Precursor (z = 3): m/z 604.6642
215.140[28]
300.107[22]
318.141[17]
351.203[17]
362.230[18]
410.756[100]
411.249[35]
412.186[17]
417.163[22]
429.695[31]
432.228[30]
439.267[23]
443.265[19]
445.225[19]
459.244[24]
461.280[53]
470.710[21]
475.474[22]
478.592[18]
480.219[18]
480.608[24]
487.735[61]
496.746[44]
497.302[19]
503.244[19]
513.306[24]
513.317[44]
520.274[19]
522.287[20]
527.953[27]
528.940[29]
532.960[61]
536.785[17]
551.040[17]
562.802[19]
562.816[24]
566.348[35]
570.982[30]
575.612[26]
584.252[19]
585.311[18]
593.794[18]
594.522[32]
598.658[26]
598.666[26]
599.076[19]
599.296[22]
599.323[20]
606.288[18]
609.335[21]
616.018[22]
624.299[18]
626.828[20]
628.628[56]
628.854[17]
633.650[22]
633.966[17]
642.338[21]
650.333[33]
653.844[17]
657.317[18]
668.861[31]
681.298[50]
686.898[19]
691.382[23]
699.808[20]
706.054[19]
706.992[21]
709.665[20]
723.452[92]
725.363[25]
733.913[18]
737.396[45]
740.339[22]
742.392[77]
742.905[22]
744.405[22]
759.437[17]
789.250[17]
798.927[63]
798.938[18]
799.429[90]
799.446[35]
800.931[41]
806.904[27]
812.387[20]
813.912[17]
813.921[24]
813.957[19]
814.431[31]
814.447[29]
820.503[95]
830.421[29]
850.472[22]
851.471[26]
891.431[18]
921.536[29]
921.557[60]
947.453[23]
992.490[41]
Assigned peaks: y7(2+) 410.76 | y7 820.50 | y6 723.45 | b9-18(2+) 487.74 | y8 921.56 | y8(2+) 461.28 | b6 681.30 | y4 513.32 | b9(2+) 496.75 | b9 992.49 | y10(2+) 566.35 | b12(2+) 650.33 | p-18(3+) 598.66 | y14(2+) 813.92 | y6(2+) 362.23 | b11(2+) 593.79 | b8 891.43
Top candidate: GKNDEHPITPPIPQIR (highly likely, 90%)
Matched intensity: 28%
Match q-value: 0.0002
Protein match: 2-aminoethylphosphonate--pyruvate transaminase (NEF87_002045, A0ABY6HQH5)
Location: 240-255
Protein's organism: Candidatus Lokiarchaeum
Precursor neutral mass: 1810.971 Da
Order not fixed by the main ion series: G1-K2, N3-H6, P7-I8, P13-R16

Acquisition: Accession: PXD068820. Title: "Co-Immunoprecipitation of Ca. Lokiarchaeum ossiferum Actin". The sample comes from Candidatus Lokiarchaeum ossiferum. Sample details: material: formaldehyde-crosslinked cell lysate; treatment: IgG beads (control); extract: immunoprecipitation, on-bead digest. Proteins were cut into peptides with trypsin. Instrument: timsTOF HT.